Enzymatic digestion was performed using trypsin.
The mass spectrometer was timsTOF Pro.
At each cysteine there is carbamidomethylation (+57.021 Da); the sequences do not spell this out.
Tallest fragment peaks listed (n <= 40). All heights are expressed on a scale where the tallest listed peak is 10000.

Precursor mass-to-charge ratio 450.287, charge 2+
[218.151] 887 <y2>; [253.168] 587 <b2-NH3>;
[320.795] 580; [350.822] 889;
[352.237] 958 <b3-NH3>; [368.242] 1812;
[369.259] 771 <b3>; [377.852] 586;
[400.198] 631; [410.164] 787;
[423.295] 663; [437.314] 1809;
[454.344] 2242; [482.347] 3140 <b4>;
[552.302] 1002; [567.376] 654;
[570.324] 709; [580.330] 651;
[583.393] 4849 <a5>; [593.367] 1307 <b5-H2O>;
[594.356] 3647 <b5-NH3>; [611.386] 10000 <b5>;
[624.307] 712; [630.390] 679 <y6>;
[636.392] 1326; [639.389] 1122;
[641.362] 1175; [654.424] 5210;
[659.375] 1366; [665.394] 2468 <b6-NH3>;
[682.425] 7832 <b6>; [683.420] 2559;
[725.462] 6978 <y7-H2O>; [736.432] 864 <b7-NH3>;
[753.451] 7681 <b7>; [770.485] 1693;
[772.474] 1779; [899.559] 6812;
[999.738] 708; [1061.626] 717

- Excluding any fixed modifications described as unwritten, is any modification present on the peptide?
  No modification to report.

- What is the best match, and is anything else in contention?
  RIVLEAAK, probability 98%

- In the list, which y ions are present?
  y2 and y6.

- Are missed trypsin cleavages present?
  Yes, 1: after R1.

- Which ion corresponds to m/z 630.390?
  The ion y6 accounts for m/z 630.390: the last 6 residues (VLEAAK), charge 1+.